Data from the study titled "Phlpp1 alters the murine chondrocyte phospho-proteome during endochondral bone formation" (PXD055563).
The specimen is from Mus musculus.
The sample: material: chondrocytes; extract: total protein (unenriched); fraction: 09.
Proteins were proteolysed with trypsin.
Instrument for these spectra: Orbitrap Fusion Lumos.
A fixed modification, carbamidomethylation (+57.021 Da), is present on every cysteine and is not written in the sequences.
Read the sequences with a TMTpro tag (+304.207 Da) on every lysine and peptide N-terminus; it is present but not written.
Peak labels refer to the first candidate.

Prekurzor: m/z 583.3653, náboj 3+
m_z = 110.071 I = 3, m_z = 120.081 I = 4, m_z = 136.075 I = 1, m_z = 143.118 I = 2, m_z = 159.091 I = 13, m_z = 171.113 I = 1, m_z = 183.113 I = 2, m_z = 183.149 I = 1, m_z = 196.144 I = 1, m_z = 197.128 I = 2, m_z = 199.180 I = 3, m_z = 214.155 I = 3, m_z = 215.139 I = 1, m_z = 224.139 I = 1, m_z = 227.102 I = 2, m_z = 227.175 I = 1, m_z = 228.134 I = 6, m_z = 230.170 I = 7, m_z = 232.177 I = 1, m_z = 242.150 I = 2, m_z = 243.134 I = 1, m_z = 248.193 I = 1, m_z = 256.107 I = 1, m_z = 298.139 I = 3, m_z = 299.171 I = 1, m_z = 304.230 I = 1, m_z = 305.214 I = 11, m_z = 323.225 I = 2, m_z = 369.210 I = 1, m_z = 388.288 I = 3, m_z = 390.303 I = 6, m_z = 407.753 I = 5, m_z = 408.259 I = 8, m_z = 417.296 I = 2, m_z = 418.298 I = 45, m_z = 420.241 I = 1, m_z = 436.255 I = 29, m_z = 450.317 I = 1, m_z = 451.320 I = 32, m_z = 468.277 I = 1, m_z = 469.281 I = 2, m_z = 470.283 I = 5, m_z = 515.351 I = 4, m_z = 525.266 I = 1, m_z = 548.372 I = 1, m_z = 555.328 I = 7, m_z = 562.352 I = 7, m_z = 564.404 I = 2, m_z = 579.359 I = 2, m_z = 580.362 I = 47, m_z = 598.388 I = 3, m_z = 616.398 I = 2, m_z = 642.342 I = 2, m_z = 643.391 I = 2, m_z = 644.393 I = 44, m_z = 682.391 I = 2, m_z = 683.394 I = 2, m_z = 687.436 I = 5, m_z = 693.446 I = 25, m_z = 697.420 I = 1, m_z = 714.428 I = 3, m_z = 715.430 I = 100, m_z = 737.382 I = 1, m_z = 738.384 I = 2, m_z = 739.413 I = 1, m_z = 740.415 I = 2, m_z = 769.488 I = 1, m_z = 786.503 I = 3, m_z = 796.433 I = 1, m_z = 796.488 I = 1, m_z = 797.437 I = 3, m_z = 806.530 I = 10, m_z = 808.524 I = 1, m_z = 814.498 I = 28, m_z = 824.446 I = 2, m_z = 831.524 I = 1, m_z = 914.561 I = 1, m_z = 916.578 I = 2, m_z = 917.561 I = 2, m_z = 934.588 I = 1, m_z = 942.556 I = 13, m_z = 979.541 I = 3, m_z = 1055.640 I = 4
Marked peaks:
mz,ion
451.320,y1 +K
580.362,y2 +E
693.446,y3 +I
806.530,y4 +L
934.588,y5 +Q
418.298,b1 +L
515.351,b2 +P
644.393,b3 +E
715.430,b4 +A
814.498,b5 +V
942.556,b6 +Q
1055.640,b7 +L
562.352,y2-H2O
916.578,y5-H2O
917.561,y5-NH3
697.420,b4-H2O
796.488,b5-H2O
390.303,a1
616.398,a3
687.436,a4
786.503,a5
914.561,a6
143.118,internal AV-CO
171.113,internal AV
199.180,internal LI-CO
214.155,internal QL-CO
215.139,internal IE-CO
227.102,internal PE
227.175,internal LI
228.134,internal VQ
242.150,internal QL
243.134,internal IE
298.139,internal PEA
299.171,internal AVQ
525.266,internal PEAVQ
305.214,cleaved tag
First choice: LPEAVQLIEK (confident, 99%)
Modifications: only the fixed ones; Intensity explained: 75%; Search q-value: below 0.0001; From protein: Gamma-soluble NSF attachment protein (Napg, Q9CWZ7)